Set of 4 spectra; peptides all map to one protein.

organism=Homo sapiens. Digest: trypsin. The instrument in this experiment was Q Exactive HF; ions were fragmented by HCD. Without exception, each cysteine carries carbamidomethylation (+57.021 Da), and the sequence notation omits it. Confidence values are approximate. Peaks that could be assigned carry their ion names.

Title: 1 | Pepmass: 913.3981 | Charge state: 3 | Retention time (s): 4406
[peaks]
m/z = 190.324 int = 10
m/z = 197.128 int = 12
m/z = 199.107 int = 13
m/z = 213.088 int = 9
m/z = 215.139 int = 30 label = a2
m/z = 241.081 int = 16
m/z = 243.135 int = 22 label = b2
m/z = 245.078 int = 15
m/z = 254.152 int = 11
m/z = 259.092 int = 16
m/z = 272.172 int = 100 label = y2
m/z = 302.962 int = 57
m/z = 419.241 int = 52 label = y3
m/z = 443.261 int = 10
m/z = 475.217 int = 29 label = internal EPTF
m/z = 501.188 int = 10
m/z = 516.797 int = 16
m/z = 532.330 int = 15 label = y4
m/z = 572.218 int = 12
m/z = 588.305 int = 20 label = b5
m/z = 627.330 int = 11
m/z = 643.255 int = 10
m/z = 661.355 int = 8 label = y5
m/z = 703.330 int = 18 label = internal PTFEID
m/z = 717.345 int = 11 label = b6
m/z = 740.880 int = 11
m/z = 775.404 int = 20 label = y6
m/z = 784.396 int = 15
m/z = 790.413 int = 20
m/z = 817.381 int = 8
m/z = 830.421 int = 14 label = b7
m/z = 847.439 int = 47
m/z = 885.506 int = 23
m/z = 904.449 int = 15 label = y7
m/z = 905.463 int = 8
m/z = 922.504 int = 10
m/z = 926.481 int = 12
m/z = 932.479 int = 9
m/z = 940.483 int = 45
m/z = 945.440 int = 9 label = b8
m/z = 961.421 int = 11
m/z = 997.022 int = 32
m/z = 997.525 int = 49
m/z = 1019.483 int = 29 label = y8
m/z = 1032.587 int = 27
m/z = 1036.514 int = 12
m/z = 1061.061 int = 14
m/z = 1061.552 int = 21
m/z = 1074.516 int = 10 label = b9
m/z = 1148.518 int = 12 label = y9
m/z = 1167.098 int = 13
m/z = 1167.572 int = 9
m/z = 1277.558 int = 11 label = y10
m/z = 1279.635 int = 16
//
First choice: LEPTFEIDEEEEEEDENELFPR
Estimated confidence: confident

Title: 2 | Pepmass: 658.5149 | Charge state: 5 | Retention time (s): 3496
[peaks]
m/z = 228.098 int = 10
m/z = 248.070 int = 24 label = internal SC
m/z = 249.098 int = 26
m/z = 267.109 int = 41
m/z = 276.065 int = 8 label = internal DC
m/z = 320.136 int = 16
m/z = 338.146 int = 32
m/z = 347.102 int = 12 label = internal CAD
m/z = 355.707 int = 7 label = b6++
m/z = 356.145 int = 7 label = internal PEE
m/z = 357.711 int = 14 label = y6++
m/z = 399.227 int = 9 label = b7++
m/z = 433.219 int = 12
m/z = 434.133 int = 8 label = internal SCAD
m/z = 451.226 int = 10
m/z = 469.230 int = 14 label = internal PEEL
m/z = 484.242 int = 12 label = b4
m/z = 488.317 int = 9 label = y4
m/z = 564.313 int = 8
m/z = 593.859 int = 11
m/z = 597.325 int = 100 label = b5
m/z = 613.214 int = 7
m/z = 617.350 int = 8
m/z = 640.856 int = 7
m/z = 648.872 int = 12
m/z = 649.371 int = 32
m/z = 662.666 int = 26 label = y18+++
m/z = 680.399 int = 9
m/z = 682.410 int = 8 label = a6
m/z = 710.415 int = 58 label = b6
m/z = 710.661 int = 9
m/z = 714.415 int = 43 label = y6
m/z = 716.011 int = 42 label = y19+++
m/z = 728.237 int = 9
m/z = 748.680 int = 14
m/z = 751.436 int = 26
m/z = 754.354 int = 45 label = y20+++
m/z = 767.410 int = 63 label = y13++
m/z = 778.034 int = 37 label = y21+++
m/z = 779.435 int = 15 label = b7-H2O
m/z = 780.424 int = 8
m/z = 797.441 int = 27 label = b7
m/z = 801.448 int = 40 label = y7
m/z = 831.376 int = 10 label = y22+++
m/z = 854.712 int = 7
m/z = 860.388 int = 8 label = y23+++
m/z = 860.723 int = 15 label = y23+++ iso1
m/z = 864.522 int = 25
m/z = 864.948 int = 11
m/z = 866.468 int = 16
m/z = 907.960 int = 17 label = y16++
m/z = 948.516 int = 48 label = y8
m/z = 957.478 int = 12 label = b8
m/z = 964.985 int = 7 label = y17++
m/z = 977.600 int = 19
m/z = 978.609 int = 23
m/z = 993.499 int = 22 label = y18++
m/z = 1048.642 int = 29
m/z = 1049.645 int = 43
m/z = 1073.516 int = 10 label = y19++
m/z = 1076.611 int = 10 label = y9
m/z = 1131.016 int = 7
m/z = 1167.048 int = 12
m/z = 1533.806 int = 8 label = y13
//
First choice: KPEELISCADCGNSGHPSCLKFSPELTVR
Estimated confidence: confident
Another precursor seems to contribute: EHALLAYTLGVK (2+, m/z 657.87): b2 267.11, b3 338.15, b5 564.31, y6 680.40, y7 751.44, y8 864.52, y9 977.60, y10 1048.64

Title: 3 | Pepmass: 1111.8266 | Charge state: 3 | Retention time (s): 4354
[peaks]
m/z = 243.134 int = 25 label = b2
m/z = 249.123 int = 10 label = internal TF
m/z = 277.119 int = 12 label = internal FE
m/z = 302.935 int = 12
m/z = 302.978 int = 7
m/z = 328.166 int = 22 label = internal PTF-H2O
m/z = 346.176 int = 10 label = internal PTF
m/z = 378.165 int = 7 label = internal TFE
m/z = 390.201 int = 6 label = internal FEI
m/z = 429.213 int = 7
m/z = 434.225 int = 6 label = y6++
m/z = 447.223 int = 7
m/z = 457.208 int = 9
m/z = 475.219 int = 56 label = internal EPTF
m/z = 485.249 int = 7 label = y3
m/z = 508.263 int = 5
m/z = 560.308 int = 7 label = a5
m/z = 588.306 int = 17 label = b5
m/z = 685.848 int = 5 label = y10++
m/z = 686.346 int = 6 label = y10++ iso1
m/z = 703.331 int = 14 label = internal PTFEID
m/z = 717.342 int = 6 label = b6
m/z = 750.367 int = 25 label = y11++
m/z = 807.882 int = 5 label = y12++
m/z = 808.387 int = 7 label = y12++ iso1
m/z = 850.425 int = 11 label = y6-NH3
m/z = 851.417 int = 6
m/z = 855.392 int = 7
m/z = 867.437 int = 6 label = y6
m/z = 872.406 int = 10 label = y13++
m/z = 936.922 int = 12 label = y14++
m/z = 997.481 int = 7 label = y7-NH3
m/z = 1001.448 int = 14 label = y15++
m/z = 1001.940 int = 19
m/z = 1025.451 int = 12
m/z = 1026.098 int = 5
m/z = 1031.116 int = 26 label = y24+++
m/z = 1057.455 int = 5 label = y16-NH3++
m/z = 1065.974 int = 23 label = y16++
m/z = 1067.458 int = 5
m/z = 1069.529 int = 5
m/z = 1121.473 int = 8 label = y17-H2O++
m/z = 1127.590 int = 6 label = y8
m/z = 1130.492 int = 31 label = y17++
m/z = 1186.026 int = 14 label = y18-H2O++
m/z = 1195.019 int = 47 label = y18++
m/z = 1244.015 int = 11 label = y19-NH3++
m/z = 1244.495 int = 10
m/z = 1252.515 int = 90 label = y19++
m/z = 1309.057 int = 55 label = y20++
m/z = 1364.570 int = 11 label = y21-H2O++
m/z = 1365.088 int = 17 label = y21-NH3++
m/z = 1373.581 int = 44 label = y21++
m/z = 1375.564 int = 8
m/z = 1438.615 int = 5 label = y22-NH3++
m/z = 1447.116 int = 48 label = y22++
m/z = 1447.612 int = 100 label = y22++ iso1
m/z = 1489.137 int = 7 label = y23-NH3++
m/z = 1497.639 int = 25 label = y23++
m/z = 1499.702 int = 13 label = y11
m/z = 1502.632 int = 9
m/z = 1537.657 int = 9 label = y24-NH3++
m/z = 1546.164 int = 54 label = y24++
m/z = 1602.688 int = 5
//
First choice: LEPTFEIDEEEEEEDENELFPREYFR
Estimated confidence: confident

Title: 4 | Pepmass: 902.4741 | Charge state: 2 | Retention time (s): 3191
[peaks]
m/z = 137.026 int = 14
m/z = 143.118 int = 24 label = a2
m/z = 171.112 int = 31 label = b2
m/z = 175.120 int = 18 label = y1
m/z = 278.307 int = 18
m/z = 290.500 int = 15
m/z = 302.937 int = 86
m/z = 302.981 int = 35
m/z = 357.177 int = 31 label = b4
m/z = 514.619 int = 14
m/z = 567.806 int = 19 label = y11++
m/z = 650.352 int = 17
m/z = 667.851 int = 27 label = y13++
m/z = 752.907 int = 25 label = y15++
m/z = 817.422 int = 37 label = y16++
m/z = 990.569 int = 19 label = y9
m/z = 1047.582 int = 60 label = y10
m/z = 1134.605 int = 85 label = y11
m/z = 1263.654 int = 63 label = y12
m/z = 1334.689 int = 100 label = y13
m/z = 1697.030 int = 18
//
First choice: AVEGLAESGGSTLKSIER
Estimated confidence: confident

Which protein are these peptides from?
Histone acetyltransferase KAT6A (KAT6A, Q92794).